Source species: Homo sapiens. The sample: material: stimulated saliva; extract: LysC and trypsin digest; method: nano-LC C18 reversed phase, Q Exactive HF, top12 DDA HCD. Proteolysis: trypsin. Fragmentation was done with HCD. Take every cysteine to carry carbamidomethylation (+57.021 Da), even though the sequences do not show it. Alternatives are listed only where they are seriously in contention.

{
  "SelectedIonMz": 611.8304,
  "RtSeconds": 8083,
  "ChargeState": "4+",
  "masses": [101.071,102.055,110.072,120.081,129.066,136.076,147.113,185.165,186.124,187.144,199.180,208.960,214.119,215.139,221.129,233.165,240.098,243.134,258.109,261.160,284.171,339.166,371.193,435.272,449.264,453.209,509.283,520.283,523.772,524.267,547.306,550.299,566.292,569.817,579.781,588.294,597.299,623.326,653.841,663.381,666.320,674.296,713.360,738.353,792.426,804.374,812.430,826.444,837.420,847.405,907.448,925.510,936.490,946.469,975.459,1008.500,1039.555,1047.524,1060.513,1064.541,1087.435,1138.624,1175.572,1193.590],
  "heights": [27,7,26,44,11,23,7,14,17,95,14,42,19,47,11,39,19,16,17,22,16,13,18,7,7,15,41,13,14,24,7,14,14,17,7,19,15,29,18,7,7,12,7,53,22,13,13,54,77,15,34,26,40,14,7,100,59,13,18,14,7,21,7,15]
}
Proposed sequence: IFIHSLDVNVIQ[Deamidated]QVVDNPQHK
P(correct): 95%
PTMs: deamidation on Q12; Matched intensity: 61%; Protein: BPI fold-containing family A member 2 (BPIFA2, Q96DR5); Protein's organism: Homo sapiens; Observed mass: 2443.292 Da; Residues the ladder does not order: I1-F2, I3-D7, P18-Q19
Ion assignments: 147.113 is y1 +K, 284.171 is y2 +H, 509.283 is y4 +PQ, 623.326 is y5 +N, 738.353 is y6 +D, 837.420 is y7 +V, 936.490 is y8 +V, 1064.541 is y9 +Q, 1193.590 is y10 +Q[Deamidated], 597.299 is y10^2, 653.841 is y11^2 +I, 261.160 is b2 +IF, 826.444 is b7, 925.510 is b8 +V, 1039.555 is b9 +N, 520.283 is b9^2, 1138.624 is b10 +V, 569.817 is b10^2, 1047.524 is y9-NH3, 523.772 is y9-H2O^2, 524.267 is y9-NH3^2, 1175.572 is y10-H2O, 588.294 is y10-H2O^2, 233.165 is a2, 186.124 is VN-CO internal, 214.119 is VN internal, 215.139 is IQ[Deamidated]-CO internal, 243.134 is IQ[Deamidated] internal, 258.109 is Q[Deamidated]Q internal, 371.193 is IQ[Deamidated]Q internal, 453.209 is HSLD internal, 101.071 is immonium Q, 110.072 is immonium H, 120.081 is immonium F